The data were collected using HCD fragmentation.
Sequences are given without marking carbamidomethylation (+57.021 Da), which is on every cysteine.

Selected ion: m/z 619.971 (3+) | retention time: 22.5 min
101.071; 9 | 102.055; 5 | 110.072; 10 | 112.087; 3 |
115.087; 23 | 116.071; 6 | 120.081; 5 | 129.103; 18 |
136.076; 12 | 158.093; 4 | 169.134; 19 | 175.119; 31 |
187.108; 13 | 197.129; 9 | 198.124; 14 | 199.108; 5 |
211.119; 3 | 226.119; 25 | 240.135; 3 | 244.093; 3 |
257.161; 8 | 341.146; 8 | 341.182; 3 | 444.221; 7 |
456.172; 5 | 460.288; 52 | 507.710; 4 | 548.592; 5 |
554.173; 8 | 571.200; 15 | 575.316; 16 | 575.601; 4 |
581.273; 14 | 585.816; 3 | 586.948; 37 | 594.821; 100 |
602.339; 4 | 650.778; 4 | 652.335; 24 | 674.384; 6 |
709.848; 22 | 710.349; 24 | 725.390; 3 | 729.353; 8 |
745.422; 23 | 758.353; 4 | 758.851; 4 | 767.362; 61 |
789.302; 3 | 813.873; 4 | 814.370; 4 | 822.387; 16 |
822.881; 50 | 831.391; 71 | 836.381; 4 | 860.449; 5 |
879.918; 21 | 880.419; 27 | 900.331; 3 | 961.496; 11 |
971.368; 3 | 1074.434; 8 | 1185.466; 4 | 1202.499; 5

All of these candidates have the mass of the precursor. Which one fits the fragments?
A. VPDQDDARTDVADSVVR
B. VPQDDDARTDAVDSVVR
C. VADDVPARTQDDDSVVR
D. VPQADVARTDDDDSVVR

B. Matching b and y ions: 12 for A, 14 for B, 4 for C and 7 for D.

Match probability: 0.99
Fragment assignments: 101.071: imm. Q, 112.087: imm. R-17, 158.093: y(1)-17, 169.134: a(2), 175.119: y(1), 187.108: SV internal, 197.129: b(2), 198.124: PQ-28 internal, 226.119: PQ internal, 244.093: QD internal, 257.161: y(2)-17, 341.146: PQD internal, 444.221: DART internal, 456.172: PQDD internal, 460.288: y(4), 571.200: PQDDD internal, 575.316: y(5), 585.816: y(11)-18^2+, 586.948: y(16)^3+, 594.821: y(11)^2+, 652.335: y(12)^2+, 674.384: y(6), 709.848: y(13)^2+, 710.349: y(13)^2+ iso1, 745.422: y(7), 758.353: y(14)-18^2+, 758.851: y(14)-17^2+, 767.362: y(14)^2+, 822.387: y(15)-18^2+, 822.881: y(15)-17^2+, 831.391: y(15)^2+, 860.449: y(8), 879.918: y(16)^2+, 880.419: y(16)^2+ iso1, 961.496: y(9)